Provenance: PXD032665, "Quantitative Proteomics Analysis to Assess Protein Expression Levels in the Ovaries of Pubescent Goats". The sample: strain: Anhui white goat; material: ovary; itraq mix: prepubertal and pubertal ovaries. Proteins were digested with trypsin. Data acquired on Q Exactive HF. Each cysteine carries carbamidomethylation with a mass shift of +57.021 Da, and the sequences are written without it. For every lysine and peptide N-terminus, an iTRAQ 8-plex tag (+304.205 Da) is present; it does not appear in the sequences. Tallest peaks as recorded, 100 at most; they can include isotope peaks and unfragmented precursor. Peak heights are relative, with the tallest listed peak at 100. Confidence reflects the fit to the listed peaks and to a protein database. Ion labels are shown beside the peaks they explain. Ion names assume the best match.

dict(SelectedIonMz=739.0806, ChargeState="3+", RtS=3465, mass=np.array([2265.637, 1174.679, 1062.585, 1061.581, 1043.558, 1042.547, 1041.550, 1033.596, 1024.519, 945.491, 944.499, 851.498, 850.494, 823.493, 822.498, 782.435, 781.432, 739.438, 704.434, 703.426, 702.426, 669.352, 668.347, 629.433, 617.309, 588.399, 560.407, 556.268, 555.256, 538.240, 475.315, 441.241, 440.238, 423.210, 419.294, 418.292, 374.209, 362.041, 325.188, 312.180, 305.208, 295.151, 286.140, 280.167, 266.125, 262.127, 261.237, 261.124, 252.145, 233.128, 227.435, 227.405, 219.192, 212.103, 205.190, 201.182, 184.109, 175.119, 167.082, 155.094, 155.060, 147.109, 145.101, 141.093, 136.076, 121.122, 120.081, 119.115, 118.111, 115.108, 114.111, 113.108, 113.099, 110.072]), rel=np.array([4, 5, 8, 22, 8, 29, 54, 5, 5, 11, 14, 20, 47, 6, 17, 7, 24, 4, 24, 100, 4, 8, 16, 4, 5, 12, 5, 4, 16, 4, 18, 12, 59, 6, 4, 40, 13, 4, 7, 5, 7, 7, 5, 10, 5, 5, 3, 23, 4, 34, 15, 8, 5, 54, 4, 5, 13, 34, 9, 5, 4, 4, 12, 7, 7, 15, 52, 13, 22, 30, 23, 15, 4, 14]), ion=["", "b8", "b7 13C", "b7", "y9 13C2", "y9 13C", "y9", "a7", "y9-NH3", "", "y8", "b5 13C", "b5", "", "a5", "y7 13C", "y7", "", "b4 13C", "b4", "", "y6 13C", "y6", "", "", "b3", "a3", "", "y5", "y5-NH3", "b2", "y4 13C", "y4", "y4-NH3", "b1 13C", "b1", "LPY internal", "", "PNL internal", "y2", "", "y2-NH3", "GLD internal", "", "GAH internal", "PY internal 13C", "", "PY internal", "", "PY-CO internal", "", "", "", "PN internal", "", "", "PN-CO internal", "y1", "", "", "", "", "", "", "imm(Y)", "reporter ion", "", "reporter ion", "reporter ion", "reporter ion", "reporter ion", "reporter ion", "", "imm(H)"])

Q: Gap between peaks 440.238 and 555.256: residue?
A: Taking the difference yields 115.018, in agreement with aspartate (D), residue mass 115.027.

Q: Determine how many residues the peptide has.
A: Number of residues: 17.

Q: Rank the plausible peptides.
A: {"LGLDFPNLPYLIDGAHR": "probable"}

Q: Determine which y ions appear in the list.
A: y1, y2, y4, y5, y6, y7, y8 and y9.